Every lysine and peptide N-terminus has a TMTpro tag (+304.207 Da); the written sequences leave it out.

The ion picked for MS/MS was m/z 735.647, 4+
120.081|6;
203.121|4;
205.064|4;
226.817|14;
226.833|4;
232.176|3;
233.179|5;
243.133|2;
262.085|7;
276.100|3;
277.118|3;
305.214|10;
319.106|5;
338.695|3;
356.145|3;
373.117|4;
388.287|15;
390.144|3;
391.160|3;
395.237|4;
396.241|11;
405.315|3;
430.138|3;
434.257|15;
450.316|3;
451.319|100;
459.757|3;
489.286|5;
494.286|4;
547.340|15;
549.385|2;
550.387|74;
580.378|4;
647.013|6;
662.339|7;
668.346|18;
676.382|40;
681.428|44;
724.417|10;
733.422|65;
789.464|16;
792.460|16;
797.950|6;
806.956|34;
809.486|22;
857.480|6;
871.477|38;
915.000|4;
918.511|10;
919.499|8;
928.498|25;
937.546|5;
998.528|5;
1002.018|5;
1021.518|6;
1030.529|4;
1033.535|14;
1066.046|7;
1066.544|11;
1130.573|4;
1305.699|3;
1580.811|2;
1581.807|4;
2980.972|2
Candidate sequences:
1) EIELEDKFENM[+15.9949]GAQMVK | almost certain, 99%
PTMs: oxidation on M11; Bonds covered: 16 of 16; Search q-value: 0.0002; Observed mass: 2938.559 Da
Annotated peaks:
120.081|6 = imm. F;
203.121|4 = ?;
205.064|4 = internal M[+15.9949]G;
226.817|14 = ?;
226.833|4 = ?;
232.176|3 = ?;
233.179|5 = ?;
243.133|2 = internal IE;
262.085|7 = internal NM[+15.9949];
276.100|3 = internal M[+15.9949]GA;
277.118|3 = internal FE;
305.214|10 = intact tag;
319.106|5 = internal NM[+15.9949]G;
338.695|3 = ?;
356.145|3 = ?;
373.117|4 = ?;
388.287|15 = ?;
390.144|3 = internal NM[+15.9949]GA;
391.160|3 = internal FEN;
395.237|4 = ?;
396.241|11 = ?;
405.315|3 = ?;
430.138|3 = ?;
434.257|15 = b1;
450.316|3 = ?;
451.319|100 = y1;
459.757|3 = ?;
489.286|5 = ?;
494.286|4 = ?;
547.340|15 = b2;
549.385|2 = ?;
550.387|74 = y2;
580.378|4 = internal KF;
647.013|6 = ?;
662.339|7 = ?;
668.346|18 = ?;
676.382|40 = b3;
681.428|44 = y3;
724.417|10 = b7-18(2+);
733.422|65 = b7(2+);
789.464|16 = b4;
792.460|16 = y4-17;
797.950|6 = b8-18(2+);
806.956|34 = b8(2+);
809.486|22 = y4;
857.480|6 = ?;
871.477|38 = b9(2+);
915.000|4 = ?;
918.511|10 = b5;
919.499|8 = b10-18(2+);
928.498|25 = b10(2+);
937.546|5 = y6;
998.528|5 = ?;
1002.018|5 = b11(2+);
1021.518|6 = b12-18(2+);
1030.529|4 = b12(2+);
1033.535|14 = b6;
1066.046|7 = b13(2+);
1066.544|11 = b13(2+) 13C;
1130.573|4 = ?;
1305.699|3 = ?;
1580.811|2 = ?;
1581.807|4 = ?;
2980.972|2 = ?

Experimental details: Digestion protease: trypsin. Instrument: Orbitrap Fusion Lumos.